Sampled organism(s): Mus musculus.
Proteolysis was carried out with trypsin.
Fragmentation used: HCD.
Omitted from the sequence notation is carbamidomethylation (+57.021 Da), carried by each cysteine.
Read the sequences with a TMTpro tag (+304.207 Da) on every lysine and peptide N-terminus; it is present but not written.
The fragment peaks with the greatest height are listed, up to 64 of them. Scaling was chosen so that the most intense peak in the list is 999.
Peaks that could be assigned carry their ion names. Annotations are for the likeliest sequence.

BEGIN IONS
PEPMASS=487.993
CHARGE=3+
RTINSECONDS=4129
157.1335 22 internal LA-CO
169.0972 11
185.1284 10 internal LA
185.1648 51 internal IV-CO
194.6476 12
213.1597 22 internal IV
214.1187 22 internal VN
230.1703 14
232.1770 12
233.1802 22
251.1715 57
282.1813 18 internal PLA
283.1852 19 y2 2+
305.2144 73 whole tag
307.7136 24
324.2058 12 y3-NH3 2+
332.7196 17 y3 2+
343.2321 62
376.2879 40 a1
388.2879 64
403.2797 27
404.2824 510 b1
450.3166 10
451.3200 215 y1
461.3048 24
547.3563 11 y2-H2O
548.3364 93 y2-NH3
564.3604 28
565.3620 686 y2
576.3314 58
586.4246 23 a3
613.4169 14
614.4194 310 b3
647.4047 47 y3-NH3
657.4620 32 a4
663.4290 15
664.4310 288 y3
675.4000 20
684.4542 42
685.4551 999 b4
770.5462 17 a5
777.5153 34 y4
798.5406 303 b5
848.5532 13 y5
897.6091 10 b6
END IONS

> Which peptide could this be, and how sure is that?
* VPLAIVNK, very high

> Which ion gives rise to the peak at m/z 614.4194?
m/z 614.4194 represents b3, namely the first 3 residues (VPL), charge 1+.

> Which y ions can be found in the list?
y1, y2, y3, y4 and y5.

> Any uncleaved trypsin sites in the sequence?
No missed sites.